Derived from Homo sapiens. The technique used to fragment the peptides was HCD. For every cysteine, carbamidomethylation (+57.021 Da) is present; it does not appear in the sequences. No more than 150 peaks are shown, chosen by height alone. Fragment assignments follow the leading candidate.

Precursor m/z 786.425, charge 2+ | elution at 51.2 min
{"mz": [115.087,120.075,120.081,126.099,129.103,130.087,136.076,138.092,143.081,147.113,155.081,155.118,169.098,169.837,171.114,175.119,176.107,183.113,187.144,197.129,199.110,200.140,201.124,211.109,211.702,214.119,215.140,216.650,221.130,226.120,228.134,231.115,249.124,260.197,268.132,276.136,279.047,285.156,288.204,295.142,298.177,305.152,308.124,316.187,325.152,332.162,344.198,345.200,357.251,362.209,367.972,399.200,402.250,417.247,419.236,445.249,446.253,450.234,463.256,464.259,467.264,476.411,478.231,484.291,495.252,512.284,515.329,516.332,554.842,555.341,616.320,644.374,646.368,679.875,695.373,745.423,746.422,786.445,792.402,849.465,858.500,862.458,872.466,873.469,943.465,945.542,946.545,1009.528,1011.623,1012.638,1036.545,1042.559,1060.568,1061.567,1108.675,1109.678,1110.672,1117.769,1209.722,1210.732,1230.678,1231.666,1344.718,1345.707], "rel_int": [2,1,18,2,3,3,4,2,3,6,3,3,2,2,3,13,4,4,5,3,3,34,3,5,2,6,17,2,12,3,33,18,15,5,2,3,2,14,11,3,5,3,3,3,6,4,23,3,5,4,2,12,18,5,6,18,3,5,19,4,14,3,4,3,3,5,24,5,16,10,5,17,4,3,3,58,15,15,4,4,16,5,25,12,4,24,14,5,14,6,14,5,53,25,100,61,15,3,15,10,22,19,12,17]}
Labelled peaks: y1 at 175.119, a2 at 200.140, b2-NH3 at 211.109, b2 at 228.134, int(LNG) at 285.156, y2 at 288.204, b3-NH3 at 325.152, b4 at 399.200, y3 at 402.250, a5 at 484.291, b5 at 512.284, y4 at 515.329, y4 isotope at 516.332, y5 at 644.374, y6 at 745.423, y6 isotope at 746.422, y7 at 858.500, y8 at 945.542, y8 isotope at 946.545, y9-H2O at 1042.559, y9 at 1060.568, y9 isotope at 1061.567, y11 at 1230.678, y12 at 1344.718
Hits: {"NLNGLDSLTELNLR": "near certain"}
Chemical formula: C66H114N20O24 | Calculated monoisotopic mass: 1570.8315 Da | Cleavages seen: 12 of 13 | Species: Homo sapiens | Order taken from the database: N1-L2